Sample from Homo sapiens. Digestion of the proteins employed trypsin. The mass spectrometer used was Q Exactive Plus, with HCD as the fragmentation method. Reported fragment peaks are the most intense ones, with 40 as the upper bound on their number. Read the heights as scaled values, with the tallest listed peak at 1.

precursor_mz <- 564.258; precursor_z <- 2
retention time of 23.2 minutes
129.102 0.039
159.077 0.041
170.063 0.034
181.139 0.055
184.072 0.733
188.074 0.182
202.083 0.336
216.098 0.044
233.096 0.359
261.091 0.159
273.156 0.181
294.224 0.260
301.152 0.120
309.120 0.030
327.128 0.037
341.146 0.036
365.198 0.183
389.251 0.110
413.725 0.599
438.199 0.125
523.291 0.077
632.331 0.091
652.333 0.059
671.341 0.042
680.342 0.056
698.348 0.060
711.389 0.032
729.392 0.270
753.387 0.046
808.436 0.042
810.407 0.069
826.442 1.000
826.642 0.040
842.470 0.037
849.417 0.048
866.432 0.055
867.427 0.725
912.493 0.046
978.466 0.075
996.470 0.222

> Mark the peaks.
y1 +R[+6.0201] (181.139), y2 +L (294.224), y4 +ND (523.291), y5 +E (652.333), y6 +T (753.387), y7 +G (810.407), y8 +G (867.427), y9 +E (996.470), b2 +ME (261.091), y8-H2O (849.417), y9-H2O (978.466), a2 (233.096), int GGT (216.098)

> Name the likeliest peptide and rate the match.
MEGGTENDLR[+6.0201]
How sure: 99%
Other candidates: none close

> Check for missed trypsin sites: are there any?
No site was missed.

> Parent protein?
Serrate RNA effector molecule homolog (SRRT, Q9BXP5), residues 257 to 266.